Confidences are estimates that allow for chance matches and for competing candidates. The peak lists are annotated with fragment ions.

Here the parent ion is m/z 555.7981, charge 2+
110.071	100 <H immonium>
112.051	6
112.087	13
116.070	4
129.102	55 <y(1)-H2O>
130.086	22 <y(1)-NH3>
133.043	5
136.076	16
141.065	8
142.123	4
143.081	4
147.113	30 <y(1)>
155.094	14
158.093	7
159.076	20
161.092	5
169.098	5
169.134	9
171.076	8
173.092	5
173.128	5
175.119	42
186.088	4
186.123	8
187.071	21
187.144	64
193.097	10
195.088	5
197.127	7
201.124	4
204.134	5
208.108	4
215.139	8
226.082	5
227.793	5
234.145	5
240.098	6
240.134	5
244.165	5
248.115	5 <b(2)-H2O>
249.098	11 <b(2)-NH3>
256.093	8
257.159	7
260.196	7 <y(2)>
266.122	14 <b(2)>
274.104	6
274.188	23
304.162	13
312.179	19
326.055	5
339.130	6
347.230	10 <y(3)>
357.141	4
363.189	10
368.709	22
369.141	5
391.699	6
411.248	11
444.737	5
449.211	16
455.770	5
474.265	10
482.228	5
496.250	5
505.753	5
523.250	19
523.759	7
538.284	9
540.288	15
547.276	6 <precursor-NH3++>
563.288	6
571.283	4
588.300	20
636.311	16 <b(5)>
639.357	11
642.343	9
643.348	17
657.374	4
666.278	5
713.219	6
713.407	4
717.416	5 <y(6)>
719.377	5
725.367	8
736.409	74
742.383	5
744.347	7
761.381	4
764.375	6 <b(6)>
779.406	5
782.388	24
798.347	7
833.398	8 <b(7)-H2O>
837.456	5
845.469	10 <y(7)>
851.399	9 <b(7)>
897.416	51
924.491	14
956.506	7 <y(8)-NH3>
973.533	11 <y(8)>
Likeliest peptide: HQQELQSLK
Conf.: 0.99
Alternatives: none
Elemental formula: C47H79N15O16 | Cleavages seen: 7 of 8 | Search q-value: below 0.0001 | Taxon: Mus musculus | Stretches of unproven order: E4-L5

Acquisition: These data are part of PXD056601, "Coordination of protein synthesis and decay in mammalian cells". Taxonomy: Mus musculus. Cleaved with trypsin. Tandem mass spectra were obtained on Orbitrap Exploris 480 by means of HCD fragmentation.